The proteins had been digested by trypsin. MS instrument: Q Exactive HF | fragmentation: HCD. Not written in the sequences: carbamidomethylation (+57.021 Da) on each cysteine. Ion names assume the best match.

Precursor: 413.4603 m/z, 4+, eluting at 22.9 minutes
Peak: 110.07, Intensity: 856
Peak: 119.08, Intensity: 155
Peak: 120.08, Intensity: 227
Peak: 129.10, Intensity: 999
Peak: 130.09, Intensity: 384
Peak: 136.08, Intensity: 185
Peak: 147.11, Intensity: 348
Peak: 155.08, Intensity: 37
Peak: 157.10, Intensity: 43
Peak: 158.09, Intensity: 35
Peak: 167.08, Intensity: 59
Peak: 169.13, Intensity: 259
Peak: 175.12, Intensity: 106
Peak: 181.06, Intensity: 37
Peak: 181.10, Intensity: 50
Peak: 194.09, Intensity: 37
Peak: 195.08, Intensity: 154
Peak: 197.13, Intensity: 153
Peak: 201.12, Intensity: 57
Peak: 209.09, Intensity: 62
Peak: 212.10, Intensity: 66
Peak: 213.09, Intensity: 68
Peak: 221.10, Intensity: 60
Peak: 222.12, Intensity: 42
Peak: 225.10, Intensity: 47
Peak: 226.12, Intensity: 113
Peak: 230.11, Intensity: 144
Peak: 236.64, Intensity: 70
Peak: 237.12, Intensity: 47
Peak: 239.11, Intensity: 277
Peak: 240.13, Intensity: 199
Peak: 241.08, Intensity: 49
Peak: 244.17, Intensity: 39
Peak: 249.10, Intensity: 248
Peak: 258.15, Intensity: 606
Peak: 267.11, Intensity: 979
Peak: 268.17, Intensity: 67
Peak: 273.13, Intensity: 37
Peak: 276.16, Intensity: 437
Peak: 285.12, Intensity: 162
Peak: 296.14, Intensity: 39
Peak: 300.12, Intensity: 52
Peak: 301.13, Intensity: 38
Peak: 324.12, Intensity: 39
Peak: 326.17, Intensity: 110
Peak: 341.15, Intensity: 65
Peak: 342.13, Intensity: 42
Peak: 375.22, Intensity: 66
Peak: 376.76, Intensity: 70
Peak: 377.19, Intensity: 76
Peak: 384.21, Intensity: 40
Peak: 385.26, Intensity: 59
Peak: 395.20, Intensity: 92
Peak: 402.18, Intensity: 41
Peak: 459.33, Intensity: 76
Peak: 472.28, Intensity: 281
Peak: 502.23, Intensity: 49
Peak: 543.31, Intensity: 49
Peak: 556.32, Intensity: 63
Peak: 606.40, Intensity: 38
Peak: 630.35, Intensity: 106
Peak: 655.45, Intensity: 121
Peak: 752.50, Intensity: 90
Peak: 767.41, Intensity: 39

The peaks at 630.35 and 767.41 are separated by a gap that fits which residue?
Peak-to-peak difference 137.06; matches histidine (H), residue mass 137.06.

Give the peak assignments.
y1-H2O at 129.10, imm(H) at 110.07, y2-H2O at 258.15, y2 at 276.16, y1-NH3 at 130.09, y1 at 147.11, y4 at 472.28, int PV-CO at 169.13, imm(F) at 120.08, imm(Y) at 136.08, int PV at 197.13, b2 at 230.11, int PVE at 326.17, y6 at 630.35, y4 2+ at 236.64, b2-NH3 at 213.09, int APV at 268.17, b2-H2O at 212.10, y3 at 375.22, y5 at 543.31, int HS at 225.10, b4 2+ at 237.12, int TYH at 402.18, y7 2+ at 384.21, y7 at 767.41, int HSA at 296.14, int YH at 301.13, int YH-CO at 273.13

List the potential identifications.
TQDKFTYHSAPVEK
Confidence: very high, 99%
Competing matches: none close

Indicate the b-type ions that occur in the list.
b2 and b4.

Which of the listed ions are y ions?
y1, y2, y3, y4, y5, y6 and y7.